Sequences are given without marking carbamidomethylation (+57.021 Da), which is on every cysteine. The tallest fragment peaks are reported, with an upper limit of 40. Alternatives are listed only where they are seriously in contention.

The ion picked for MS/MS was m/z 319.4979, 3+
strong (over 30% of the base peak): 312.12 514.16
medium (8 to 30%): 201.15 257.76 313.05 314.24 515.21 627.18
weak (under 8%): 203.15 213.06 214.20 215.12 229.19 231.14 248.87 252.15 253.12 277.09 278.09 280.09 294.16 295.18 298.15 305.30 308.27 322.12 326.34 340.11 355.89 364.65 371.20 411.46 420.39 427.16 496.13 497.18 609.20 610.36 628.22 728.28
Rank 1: VETLSDHR
Confidence: firm, 99%
Chemical formula: C39H65N13O15 | Share of listed intensity explained: 71% | Cleavages seen: 5 of 7 | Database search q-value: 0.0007 | Protein: Thiol peroxidase (tpx, P80864) | Organism: Bacillus subtilis | Neutral mass: 955.472 Da | Order not shown by the fragments: V1-E2, H7-R8
Ion assignments:
m/z 201.15: a2
m/z 213.06: b4-H2O++
m/z 229.19: b2
m/z 257.76: y4++
m/z 294.16: y2-H2O
m/z 312.12: y2
m/z 427.16: y3
m/z 496.13: y4-H2O
m/z 514.16: y4
m/z 515.21: y4 M+1
m/z 627.18: y5
m/z 628.22: y5 M+1
m/z 728.28: y6

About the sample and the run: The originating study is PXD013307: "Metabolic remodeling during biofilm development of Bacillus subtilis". The sample comes from Bacillus subtilis subsp. subtilis NCIB 3610 = ATCC 6051 = DSM 10. Sample details: strain: NCIB 3610; material: pellicle biofilm cells; time: 32 h. The sample was digested using trypsin. Fragmentation by HCD. Fragments were measured at unit resolution, so match them within 0.5 m/z.